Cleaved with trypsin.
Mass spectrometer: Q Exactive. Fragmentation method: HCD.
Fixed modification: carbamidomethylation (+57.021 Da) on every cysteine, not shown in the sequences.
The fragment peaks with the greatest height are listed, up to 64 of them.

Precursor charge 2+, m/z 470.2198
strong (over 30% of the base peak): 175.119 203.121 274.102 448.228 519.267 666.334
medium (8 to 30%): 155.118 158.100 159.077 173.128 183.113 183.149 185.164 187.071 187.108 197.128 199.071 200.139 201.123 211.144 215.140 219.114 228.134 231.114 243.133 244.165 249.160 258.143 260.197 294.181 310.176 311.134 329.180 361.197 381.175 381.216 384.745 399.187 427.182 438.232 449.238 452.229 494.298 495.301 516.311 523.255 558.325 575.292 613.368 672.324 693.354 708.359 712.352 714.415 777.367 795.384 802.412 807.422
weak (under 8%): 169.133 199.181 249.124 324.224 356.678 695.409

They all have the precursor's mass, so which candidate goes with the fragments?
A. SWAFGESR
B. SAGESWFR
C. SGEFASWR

C
Per candidate, the matched b and y ions number 1 for A, 2 for B and 7 for C.

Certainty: 99%
Annotated peaks: 666.334 = y5+; 519.267 = y4+; 448.228 = y3+; 175.119 = y1+; 274.102 = b3+; 795.384 = y6+; 361.197 = y2+; 777.367 = y6-H2O+